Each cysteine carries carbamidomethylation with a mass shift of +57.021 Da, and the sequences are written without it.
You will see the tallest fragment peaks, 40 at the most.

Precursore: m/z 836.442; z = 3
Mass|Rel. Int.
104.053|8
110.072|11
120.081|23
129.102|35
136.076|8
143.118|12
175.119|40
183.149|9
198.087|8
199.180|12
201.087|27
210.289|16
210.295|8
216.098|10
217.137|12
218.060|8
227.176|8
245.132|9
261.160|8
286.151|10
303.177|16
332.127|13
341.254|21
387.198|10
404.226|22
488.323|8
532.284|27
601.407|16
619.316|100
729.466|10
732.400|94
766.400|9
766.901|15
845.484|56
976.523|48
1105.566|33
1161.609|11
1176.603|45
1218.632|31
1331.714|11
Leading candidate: KIVFLGAGSAGCGIAEMIISQTQR [almost certain]
Modifications: only the fixed ones; Molecular formula: C108H183N31O33S2; Calculated monoisotopic mass: 2506.3036 Da; Bonds covered: 16 of 23; Protein's organism: Escherichia coli; Stretches of unproven order: K1-V3, G6-A7, G8-C12
Fragment assignments: 104.053 imm. M, 120.081 imm. F, 175.119 y1, 198.087 int. SQ-H2O, 199.180 int. II-CO, 201.087 int. AE, 216.098 int. SQ, 217.137 int. MI-CO, 218.060 int. GC, 227.176 int. II, 245.132 int. MI, 261.160 int. FL, 286.151 y2-NH3, 303.177 y2, 332.127 int. AEM, 341.254 b3, 387.198 y3-NH3, 404.226 y3, 488.323 b4, 532.284 y4, 601.407 b5, 619.316 y5, 729.466 b7, 732.400 y6, 766.400 b16^2+, 766.901 b16^2+ M+1, 845.484 y7, 976.523 y8, 1105.566 y9, 1161.609 b12, 1176.603 y10, 1218.632 b13, 1331.714 b14

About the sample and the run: Taxon: Escherichia coli. Experimental condition: strain: K-12 BW25113; material: cell lysate (soluble high molecular weight proteome); treatment: crosslinked with disuccinimidyl suberate; extract: SEC fractions pooled, SCX and hSAX fractionation; fraction: SCX 18, hSAX 10. Digestion was done with trypsin. The mass spectrometer used for acquisition was Q Exactive.